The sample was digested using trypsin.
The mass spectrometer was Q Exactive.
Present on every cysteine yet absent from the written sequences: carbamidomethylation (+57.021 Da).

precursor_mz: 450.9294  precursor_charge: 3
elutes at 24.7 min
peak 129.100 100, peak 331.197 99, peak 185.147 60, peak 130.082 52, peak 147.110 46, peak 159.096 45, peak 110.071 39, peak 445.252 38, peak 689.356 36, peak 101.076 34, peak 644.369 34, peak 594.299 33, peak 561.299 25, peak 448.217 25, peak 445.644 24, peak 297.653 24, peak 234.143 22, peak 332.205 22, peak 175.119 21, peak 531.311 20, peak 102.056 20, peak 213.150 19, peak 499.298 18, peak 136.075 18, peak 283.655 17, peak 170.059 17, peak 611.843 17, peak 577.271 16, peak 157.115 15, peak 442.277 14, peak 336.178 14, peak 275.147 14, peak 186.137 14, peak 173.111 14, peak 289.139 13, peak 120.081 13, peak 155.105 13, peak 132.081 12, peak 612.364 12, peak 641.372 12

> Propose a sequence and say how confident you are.
KAEQHLLSIPSK (secure, 99%)

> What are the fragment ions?
Imm-E (102.056); Imm-H (110.071); y1 (147.110); y2 (234.143); b5-NH3++ (289.139); b5++ (297.653); y3 (331.197); prec-NH3+++ (445.252); y5 (531.311); b5-NH3 (577.271); b5 (594.299); y11++ (611.843)